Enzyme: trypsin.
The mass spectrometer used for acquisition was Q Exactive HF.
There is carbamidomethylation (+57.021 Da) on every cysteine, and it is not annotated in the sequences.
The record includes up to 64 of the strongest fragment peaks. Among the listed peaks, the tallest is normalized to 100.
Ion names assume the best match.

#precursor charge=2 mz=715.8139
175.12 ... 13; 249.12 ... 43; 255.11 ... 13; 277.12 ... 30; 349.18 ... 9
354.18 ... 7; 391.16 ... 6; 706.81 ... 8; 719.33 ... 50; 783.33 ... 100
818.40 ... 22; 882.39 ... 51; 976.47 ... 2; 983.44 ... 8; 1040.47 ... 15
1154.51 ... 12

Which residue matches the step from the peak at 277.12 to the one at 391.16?
Gap 114.04: asparagine (N), residue mass 114.04.

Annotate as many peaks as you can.
y1 +R = 175.12, y3 +SS = 349.18, y7 = 783.33, y8 +V = 882.39, y9 +T = 983.44, y10 +G = 1040.47, y11 +N = 1154.51, b2 +FE = 277.12, b3 +N = 391.16, y7-CH4SO = 719.33, y8-CH4SO = 818.40, y10-CH4SO = 976.47, a2 = 249.12, precursor-H2O^2 = 706.81

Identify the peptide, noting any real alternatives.
FENGTVGTM[+15.9949]ESSR (99%)

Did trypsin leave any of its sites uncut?
None were missed.

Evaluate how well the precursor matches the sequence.
The m/z calculates to 715.8145, so the error is -0.8 ppm.

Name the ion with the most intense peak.
Ion y7 is the peak at m/z 783.33: the last 7 residues (GTMESSR), charge 1+.